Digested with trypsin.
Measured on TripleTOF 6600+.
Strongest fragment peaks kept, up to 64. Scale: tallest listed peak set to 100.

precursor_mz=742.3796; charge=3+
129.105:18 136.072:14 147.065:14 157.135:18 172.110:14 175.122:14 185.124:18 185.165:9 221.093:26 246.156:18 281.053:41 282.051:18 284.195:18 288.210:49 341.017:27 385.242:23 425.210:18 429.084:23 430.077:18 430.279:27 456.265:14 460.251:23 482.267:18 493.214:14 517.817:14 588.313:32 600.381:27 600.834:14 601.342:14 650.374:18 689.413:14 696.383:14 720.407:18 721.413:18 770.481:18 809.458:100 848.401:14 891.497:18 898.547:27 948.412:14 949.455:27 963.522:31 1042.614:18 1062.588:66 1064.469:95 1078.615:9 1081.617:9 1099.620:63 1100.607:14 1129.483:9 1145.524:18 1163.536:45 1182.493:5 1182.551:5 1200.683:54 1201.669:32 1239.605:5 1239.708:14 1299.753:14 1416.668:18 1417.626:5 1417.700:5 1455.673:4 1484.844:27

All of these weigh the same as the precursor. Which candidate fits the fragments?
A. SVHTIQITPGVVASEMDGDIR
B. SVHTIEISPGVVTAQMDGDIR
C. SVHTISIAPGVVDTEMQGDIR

SVHTISIAPGVVDTEMQGDIR, labeled C. Match counts for b and y ions: 3 for A, 4 for B and 13 for C.

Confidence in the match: 99%
Interpreted peaks:
- y1, 175.122
- int. ISIA, 385.242
- b4, 425.210
- y4, 460.251
- b10++, 482.267
- y5, 588.313
- b7-H2O, 720.407
- b8, 809.458
- y7, 848.401
- y8, 949.455
- b10, 963.522
- b11, 1062.588
- y9, 1064.469
- y10-H2O, 1145.524
- y10, 1163.536
- y13, 1416.668